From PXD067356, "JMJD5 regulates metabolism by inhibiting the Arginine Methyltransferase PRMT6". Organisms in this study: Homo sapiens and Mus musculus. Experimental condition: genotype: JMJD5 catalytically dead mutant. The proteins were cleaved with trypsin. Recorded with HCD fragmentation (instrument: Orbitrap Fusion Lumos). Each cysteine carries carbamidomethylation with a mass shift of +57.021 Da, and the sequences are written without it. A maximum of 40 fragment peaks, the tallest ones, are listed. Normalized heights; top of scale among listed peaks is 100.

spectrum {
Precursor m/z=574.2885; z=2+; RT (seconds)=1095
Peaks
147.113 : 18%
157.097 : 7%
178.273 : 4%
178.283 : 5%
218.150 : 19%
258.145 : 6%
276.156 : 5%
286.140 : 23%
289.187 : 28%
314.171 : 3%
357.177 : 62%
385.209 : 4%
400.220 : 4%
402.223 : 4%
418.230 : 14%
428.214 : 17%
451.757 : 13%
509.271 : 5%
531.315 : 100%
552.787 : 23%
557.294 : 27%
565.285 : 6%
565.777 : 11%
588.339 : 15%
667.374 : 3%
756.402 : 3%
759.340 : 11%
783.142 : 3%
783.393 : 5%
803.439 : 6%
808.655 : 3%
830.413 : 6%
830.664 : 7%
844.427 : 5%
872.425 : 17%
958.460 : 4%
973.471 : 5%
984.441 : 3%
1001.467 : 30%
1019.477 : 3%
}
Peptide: [+43.0058]-SDVSRGNLEK (0.90)
Elemental formula: C45H78N16O19; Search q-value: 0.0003; Observed mass: 1146.562 Da; Residues whose order the peaks leave open: S4-N7
Peak assignments:
y1: 147.113
y2: 276.156
y7: 803.439
y7 2+: 402.223
y8 2+: 451.757
y9 2+: 509.271
b7: 759.340
b8: 872.425
b9: 1001.467
y2-H2O: 258.145
b9-NH3: 984.441
a8: 844.427
a9: 973.471
prec-H2O 2+: 565.285
prec-NH3 2+: 565.777
int NLE: 357.177